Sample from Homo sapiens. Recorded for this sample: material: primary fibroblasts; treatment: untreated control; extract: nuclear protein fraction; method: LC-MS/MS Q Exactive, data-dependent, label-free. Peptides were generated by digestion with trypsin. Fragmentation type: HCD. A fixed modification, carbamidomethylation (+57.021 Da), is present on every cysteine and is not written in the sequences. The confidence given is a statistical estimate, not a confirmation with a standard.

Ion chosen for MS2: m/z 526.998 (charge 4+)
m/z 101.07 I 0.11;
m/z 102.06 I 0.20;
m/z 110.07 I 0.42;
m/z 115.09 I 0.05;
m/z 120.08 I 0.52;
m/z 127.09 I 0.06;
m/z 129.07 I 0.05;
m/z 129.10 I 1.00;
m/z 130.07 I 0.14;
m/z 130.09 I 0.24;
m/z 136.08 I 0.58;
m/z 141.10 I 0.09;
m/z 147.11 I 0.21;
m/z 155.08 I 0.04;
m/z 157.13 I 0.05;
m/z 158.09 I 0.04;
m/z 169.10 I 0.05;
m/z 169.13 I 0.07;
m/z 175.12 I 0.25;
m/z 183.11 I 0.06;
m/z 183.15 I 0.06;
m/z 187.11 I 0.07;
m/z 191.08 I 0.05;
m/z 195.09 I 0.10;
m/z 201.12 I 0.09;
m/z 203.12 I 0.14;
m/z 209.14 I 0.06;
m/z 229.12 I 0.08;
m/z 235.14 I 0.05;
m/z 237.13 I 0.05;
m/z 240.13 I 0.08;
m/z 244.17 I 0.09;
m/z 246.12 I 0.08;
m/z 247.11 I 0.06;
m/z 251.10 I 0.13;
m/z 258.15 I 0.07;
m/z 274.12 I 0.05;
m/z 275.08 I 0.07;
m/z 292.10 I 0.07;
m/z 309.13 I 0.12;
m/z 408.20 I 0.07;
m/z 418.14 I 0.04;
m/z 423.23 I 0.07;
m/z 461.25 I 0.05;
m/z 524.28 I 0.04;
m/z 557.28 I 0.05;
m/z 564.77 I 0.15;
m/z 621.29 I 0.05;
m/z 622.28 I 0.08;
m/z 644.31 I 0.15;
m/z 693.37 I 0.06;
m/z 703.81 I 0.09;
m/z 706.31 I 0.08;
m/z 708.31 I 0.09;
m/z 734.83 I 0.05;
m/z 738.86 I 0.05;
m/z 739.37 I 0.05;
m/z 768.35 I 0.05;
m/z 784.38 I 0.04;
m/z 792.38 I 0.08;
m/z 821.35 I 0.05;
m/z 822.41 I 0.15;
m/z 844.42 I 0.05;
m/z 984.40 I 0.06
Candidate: NGHVYKYDGFRESEFEK, probability 0.99
Mods: none; Chemical formula: C95H133N25O30; Intensity explained: 54%; Cleavages seen: 8 of 16; Precursor neutral mass: 2103.963 Da; Order taken from the database: N1-H3, Y5-K6, G9-R11, E12-E14, F15-E16
Marked peaks:
147.11 → y1
423.23 → y3
768.35 → y6
564.77 → y9(2+)
622.28 → y10(2+)
703.81 → y11(2+)
309.13 → b3
408.20 → b4
129.10 → y1-18
130.09 → y1-17
258.15 → y2-18
621.29 → y5-18
292.10 → b3-17
844.42 → b7-18
102.06 → E immonium
110.07 → H immonium
120.08 → F immonium
136.08 → Y immonium